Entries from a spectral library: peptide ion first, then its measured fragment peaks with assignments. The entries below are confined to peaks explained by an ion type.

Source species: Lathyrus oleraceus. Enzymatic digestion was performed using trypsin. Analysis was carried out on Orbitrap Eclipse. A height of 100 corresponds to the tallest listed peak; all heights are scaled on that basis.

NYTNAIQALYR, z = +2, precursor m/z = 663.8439
136.076 24 Imm-Y
158.092 2 y1-17
175.119 9 y1
216.098 4 int. TN
250.119 68 a2
261.087 8 b2-17
265.119 2 int. YT
269.125 2 int. TNA-18
278.114 21 b2
287.136 7 int. TNA
299.172 2 int. NAI
313.188 2 int. AIQ
321.157 2 y2-17
338.183 11 y2
361.152 8 b3-18
362.136 3 b3-17
379.162 9 b3
450.200 2 int. YTNA
451.268 8 y3
475.195 2 b4-18
476.178 2 b4-17
516.286 2 y9-18^2
522.305 18 y4
547.217 4 b5-17
564.244 8 b5
597.820 2 y10-18^2
633.337 5 y5-17
650.364 51 y5
654.839 3 precursor-18^2
763.448 47 y6
834.486 36 y7
931.501 5 y8-17
948.527 65 y8
1031.565 3 y9-18
1032.549 8 y9-17
1049.576 100 y9
Estimated probability: 0.99

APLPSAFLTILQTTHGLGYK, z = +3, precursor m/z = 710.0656
120.080 9 Imm-F
129.101 5 y1-18
136.074 6 Imm-Y
141.101 47 a2
147.111 5 y1
167.080 6 int. PS-18
169.096 37 b2
183.148 23 int. PL-28
185.091 7 int. PS
211.142 9 int. PL
238.117 13 int. PSA-18
256.128 11 int. PSA
264.169 5 b3-18
282.180 14 b3
367.196 9 y3
403.196 18 int. PSAF
516.281 14 int. PSAFL
537.301 20 b6
559.300 10 y10^2
616.339 34 y17^3
617.327 12 int. PSAFLT
666.371 9 y12^2
674.362 14 y6
684.374 7 b7
722.913 6 y13^2
775.409 16 y7
796.445 9 b15^2
831.963 11 y15^2
858.440 4 y8-18
866.469 5 y16-18^2
875.479 17 y16^2
876.456 41 y8
880.485 12 b9-18
898.500 8 b9
914.999 10 y17-18^2
924.006 100 y17^2
980.547 19 y18^2
986.505 9 y9-18
987.489 19 y9-17
1004.516 39 y9
1011.586 6 b10
1099.582 6 y10-18
1117.599 64 y10
1230.685 29 y11
1331.732 52 y12
1444.814 17 y13
Estimated probability: 0.99

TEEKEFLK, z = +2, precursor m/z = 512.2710
84.044 35 Imm-E-18
84.080 46 Imm-K-17
86.096 65 Imm-L/I
102.055 10 Imm-E
120.081 9 Imm-F
129.102 68 y1-18
130.086 50 y1-17
147.113 66 y1
203.102 100 a2
231.098 60 b2
240.134 20 int. EK-18
258.146 10 int. EK
260.197 17 y2
360.142 12 b3
388.221 25 y6-18^2
397.227 9 y6^2
407.266 24 y3
452.743 48 y7-18^2
503.266 26 precursor-18^2
518.298 18 y4-18
536.309 26 y4
599.266 12 b5-18
617.279 19 b5
664.402 31 y5
764.349 26 b6
775.434 18 y6-18
793.445 97 y6
877.430 11 b7
922.490 15 y7
Estimated probability: 0.99

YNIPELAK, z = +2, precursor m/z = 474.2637
84.080 5 Imm-K-17
86.096 22 Imm-L/I
87.055 1 Imm-N
129.102 8 y1-18
130.086 4 y1-17
136.075 100 Imm-Y
147.113 8 y1
199.107 4 int. PE-28
200.139 6 y2-18
201.123 2 y2-17
218.150 10 y2
227.103 21 int. PE
228.135 1 int. NI
250.119 9 a2
261.087 17 b2-17
278.113 64 b2
279.168 3 y5^2
331.234 17 y3
340.187 23 int. IPE
391.198 2 b3
411.224 14 int. PELA
442.268 3 y4-18
453.271 2 int. IPEL
460.276 7 y4
539.319 3 y5-18
557.329 92 y5
652.403 2 y6-18
670.413 25 y6
767.430 7 y7-17
784.455 14 y7
Estimated probability: 0.99

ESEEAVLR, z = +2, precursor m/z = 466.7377
84.044 56 Imm-E-18
86.096 87 Imm-L/I
102.055 59 a1
173.092 17 int. EA-28
175.119 49 y1
183.077 9 int. EA-18
189.087 18 a2
199.071 30 b2-18
201.087 11 int. EA
217.082 16 b2
241.082 23 int. EE-18
259.093 12 int. EE
271.177 17 y2-17
288.203 68 y2
328.114 14 b3-18
387.272 50 y3
457.156 15 b4-18
458.309 100 y4
569.340 21 y5-18
587.351 76 y5
698.382 19 y6-18
716.392 40 y6
803.426 15 y7
Estimated probability: 0.99